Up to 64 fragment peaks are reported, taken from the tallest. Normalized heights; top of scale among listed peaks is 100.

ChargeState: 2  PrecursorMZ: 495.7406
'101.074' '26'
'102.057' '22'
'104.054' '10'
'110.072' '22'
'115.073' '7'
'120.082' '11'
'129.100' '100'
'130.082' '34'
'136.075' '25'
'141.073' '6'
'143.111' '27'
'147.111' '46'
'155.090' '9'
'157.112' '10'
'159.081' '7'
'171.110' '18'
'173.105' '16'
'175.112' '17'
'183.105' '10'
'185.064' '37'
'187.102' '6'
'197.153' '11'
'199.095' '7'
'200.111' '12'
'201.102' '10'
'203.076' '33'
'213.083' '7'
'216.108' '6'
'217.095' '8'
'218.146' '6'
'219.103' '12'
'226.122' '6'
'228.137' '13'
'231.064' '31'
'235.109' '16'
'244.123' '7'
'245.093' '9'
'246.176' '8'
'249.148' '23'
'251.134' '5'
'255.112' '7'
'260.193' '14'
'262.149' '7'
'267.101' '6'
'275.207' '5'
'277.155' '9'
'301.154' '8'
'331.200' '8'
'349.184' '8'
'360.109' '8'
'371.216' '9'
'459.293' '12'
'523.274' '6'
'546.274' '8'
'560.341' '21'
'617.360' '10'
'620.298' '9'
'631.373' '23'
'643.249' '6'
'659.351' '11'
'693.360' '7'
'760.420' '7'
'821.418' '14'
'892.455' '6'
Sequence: DDEATAQLK [99%]
Mods: none | Calculated mass: 989.4666 Da | Error: +0.1 ppm | Matched intensity: 18% | Cleavages seen: 6 of 8 | Protein's organism: Solanum tuberosum
Ions assigned:
147.111 y1
231.064 b2
260.193 y2
360.109 b3
459.293 y4
560.341 y5
631.373 y6
760.420 y7

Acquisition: Sample source (organism): Solanum tuberosum. Experimental condition: material: tuber tissue. The proteins were cleaved with trypsin. Which instrument? Q Exactive.